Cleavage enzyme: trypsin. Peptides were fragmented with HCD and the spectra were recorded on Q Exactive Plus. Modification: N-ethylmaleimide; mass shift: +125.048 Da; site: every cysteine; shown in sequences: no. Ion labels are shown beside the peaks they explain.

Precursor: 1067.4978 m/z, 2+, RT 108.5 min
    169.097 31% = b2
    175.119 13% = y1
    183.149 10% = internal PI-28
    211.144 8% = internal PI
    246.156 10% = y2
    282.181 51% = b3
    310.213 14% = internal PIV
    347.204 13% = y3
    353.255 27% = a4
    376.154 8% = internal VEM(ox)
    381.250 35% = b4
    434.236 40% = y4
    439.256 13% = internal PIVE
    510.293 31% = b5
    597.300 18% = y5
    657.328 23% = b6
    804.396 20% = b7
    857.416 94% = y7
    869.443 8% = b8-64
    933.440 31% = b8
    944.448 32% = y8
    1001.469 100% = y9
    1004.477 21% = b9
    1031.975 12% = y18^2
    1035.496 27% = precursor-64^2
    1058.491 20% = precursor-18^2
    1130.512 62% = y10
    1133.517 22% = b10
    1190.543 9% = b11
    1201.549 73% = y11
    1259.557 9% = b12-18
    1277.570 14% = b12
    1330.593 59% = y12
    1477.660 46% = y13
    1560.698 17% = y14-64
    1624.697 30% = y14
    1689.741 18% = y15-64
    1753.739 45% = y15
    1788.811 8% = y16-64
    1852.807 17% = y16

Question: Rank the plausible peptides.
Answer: APIVEM(ox)FEAEGSPYYSTAR
Probability: 99%

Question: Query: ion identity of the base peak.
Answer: The peak at m/z 1001.469 is assigned to y9, which represents the last 9 residues (GSPYYSTAR), charge 1+.

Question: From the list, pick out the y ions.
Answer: y1, y2, y3, y4, y5, y7, y8, y9, y10, y11, y12, y13, y14, y15, y16 and y18.